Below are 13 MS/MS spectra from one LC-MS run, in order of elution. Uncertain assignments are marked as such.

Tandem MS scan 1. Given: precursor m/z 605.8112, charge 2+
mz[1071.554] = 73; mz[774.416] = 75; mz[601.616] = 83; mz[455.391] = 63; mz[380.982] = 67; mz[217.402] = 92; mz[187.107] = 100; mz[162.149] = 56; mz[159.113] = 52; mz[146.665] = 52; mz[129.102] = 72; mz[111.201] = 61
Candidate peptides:
  VSSYPISGIC[+57.0215]K (60%)
Assignments: 774.416: y7, 187.107: b2, 129.102: y1-H2O, 159.113: a2

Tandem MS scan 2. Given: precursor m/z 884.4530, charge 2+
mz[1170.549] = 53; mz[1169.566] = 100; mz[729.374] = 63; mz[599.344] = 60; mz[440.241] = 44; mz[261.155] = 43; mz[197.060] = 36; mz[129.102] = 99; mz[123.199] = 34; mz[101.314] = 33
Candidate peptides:
  KIEDIPDDLPEELNK (60%)
Assignments: 261.155: y2, 729.374: y6, 1169.566: y10, 599.344: b5, 129.102: y1-H2O

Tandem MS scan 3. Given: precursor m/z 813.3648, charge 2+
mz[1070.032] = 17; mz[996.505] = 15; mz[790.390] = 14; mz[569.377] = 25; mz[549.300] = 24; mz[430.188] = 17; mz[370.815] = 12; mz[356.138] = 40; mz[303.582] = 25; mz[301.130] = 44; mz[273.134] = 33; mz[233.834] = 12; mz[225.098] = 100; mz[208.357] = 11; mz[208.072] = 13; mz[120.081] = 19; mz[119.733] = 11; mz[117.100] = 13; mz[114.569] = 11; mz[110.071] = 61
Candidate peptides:
  SHMFVEWC[+57.0215]PTGFK (90%)
Modifications: carbamidomethylation on C8 | Calculated mass: 1624.7167 Da | Taxon: Anncaliia algerae | Residues the ladder does not order: S1-H2, F4-C8, P9-K13
Assignments: 549.300: y5, 225.098: b2, 356.138: b3, 110.071: immonium H, 120.081: immonium F

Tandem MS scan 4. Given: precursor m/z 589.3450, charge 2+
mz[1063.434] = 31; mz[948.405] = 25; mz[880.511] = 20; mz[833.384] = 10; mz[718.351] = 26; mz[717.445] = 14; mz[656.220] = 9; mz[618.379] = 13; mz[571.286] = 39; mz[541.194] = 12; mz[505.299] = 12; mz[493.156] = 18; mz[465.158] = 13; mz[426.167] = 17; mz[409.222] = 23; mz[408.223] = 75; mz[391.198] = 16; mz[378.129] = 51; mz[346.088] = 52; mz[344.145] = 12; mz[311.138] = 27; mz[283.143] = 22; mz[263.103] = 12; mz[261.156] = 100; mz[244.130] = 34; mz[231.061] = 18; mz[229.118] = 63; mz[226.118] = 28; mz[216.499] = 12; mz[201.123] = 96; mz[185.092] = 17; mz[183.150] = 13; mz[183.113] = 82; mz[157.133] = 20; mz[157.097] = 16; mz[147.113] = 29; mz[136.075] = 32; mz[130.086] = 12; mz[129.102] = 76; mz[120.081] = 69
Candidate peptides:
  SPIYVITGLSK (90%)
Modifications: none | Calculated mass: 1176.6754 Da | Taxon: Anncaliia algerae | Residues the ladder does not order: S1-P2, T7-S10
Assignments: 147.113: y1, 505.299: y5, 618.379: y6, 717.445: y7, 880.511: y8, 185.092: b2, 129.102: y1-H2O, 130.086: y1-NH3, 157.097: a2, 136.075: immonium Y

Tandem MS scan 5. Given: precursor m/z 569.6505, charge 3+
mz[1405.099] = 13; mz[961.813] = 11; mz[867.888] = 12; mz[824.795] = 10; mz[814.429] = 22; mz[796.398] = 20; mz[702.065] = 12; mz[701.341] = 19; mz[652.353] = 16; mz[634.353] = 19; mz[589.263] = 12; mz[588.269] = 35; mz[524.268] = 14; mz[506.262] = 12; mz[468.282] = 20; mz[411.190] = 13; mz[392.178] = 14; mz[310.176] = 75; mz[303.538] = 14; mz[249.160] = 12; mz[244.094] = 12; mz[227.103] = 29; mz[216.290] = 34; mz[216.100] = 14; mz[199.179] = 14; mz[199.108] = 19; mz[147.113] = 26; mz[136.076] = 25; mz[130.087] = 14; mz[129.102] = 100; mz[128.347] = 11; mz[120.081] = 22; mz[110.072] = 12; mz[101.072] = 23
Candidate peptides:
  KIPEPSLQIIYDYK (90%)
Modifications: none | Calculated mass: 1705.9291 Da | Taxon: Anncaliia algerae | Residues the ladder does not order: K1-E4, P5-Q8, Y11-D12
Assignments: 147.113: y1, 310.176: y2, 588.269: y4, 701.341: y5, 814.429: y6, 468.282: b4, 129.102: y1-H2O, 130.087: y1-NH3, 634.353: b6-H2O, 392.178: internal-IYD, 411.190: internal-PEPS, 524.268: internal-PEPSL, 101.072: immonium Q, 136.076: immonium Y

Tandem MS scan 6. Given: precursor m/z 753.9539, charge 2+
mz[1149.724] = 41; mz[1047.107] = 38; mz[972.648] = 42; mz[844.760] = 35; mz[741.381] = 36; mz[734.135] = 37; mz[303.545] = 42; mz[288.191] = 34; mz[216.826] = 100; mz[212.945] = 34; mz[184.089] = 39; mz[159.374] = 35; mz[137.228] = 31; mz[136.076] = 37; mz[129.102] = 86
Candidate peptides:
  KNDGPIVLILAPTR (60%)
Assignments: 1149.724: y11

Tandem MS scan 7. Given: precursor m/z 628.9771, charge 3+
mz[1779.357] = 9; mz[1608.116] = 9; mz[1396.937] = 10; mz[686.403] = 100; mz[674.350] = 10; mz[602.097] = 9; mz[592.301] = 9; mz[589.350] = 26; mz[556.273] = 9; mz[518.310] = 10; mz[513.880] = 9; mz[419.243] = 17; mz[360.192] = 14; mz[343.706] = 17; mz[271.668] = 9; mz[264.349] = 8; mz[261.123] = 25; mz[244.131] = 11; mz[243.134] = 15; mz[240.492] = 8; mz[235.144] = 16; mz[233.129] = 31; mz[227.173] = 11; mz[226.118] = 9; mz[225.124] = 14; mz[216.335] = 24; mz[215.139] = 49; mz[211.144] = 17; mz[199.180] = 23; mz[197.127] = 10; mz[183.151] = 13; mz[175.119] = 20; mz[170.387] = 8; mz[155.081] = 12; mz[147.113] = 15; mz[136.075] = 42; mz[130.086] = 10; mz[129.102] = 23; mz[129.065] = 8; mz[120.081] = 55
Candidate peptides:
  EIFTTSYDNQPAVMIR (90%)
Modifications: none | Calculated mass: 1883.9087 Da | Taxon: Anncaliia algerae | Residues the ladder does not order: E1-I2, F3-T5, S6-Q10, M14-I15
Assignments: 175.119: y1, 419.243: y3, 518.310: y4, 589.350: y5, 686.403: y6, 343.706: y6²⁺, 243.134: b2, 592.301: b5, 225.124: b2-H2O, 215.139: a2, 226.118: internal-QP, 120.081: immonium F, 136.075: immonium Y

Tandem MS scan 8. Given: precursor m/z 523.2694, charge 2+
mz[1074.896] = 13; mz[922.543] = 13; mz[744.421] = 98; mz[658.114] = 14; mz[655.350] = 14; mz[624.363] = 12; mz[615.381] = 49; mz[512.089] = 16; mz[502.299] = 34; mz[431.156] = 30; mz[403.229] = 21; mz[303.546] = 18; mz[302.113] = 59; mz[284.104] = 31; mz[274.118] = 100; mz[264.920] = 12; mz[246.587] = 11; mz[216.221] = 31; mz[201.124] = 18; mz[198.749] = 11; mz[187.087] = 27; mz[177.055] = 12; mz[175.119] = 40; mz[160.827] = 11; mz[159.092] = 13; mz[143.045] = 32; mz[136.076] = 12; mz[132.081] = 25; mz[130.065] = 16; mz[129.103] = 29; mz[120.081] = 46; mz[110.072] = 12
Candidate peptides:
  DWEIVVER (99%)
Modifications: none | Calculated mass: 1044.5240 Da | Taxon: Anncaliia algerae | Residues the ladder does not order: D1-W2, V6-E7
Assignments: 175.119: y1, 403.229: y3, 502.299: y4, 615.381: y5, 744.421: y6, 302.113: b2, 431.156: b3, 284.104: b2-H2O, 274.118: a2, 159.092: immonium W

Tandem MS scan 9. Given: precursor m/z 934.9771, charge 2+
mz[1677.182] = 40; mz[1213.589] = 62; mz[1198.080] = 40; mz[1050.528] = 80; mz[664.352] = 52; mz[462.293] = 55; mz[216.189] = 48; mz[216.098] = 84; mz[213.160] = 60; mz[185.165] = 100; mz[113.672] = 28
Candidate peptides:
  VLNTDLYSADISDTLTK (90%)
Modifications: none | Calculated mass: 1867.9415 Da | Taxon: Anncaliia algerae | Residues the ladder does not order: V1-L2, N3-L6, S8-I11, S12-D13, T14-K17
Assignments: 462.293: y4, 664.352: y6, 1050.528: y10, 1213.589: y11, 213.160: b2, 185.165: a2, 216.098: internal-NT

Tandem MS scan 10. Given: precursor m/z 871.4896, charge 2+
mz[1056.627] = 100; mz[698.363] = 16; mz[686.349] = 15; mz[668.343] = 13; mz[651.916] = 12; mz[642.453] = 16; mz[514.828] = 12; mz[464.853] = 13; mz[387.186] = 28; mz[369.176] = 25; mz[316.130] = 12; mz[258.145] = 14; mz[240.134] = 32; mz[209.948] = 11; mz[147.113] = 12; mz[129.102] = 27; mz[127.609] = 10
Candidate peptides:
  EKEWIPTTDLGILVK (90%)
Modifications: none | Calculated mass: 1740.9662 Da | Taxon: Anncaliia algerae | Residues the ladder does not order: E1-K2, W4-I5, P6-D9, L10-V14
Assignments: 147.113: y1, 642.453: y6, 1056.627: y10, 258.145: b2, 387.186: b3, 686.349: b5, 129.102: y1-H2O, 240.134: b2-H2O, 369.176: b3-H2O, 668.343: b5-H2O, 316.130: internal-EW

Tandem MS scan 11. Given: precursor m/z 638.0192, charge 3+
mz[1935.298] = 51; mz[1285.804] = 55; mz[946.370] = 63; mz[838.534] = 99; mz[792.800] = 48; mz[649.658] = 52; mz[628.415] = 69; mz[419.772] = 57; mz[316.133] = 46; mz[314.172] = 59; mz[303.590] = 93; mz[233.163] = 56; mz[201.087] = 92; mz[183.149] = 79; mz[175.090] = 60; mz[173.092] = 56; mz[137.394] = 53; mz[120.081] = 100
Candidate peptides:
  AELIYNPDGTPIAVLTPK (60%)
Assignments: 628.415: y6, 838.534: y8, 419.772: y8²⁺, 201.087: b2, 314.172: b3, 173.092: a2

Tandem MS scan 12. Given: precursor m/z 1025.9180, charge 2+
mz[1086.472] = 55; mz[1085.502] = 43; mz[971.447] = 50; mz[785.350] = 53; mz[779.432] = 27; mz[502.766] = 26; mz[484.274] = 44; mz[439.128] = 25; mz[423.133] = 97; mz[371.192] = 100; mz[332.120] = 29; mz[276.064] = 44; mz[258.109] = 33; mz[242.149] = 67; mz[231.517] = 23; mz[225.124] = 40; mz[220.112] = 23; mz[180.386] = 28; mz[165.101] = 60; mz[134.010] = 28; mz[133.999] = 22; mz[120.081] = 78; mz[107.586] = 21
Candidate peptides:
  FC[+57.0215]DYMTFDSVNGEFYR (90%)
Modifications: carbamidomethylation on C2 | Calculated mass: 2049.8237 Da | Taxon: Anncaliia algerae | Residues the ladder does not order: F1-D3, Y4-F7, S9-V10, N11-R16
Assignments: 785.350: y6, 971.447: y8, 1086.472: y9, 423.133: b3, 439.128: internal-C[+57.0215]DY, 120.081: immonium F

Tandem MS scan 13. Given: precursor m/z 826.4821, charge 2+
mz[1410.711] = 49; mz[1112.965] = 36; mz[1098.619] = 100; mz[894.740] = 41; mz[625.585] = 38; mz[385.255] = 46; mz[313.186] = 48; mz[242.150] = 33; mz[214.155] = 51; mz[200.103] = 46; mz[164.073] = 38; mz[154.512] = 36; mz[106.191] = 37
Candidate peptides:
  QLAQIMELVQLPLR (90%)
Modifications: none | Calculated mass: 1650.9491 Da | Taxon: Anncaliia algerae | Residues the ladder does not order: Q1-L2, Q4-I5, M6-L11, P12-R14
Assignments: 385.255: y3, 1098.619: y9, 242.150: b2, 313.186: b3, 214.155: a2, 200.103: internal-AQ

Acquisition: Sampled organism(s): Anncaliia algerae. Spores germinated 2 h at 20 °C; polar tubes sonicated and purified by centrifugation; proteins extracted (total SDS/DTT, SDS, or sequential SDS then DTT), trypsin digested; nano-LC C18, Q Exactive HF-X, data-dependent acquisition, Mascot search. Sample conditions: material: purified polar tubes from germinated spores; extract: sequential extract: 2.5% SDS, then 2.5% SDS with 100 mM DTT. Proteins were digested with trypsin. Precursor fragmentation: HCD.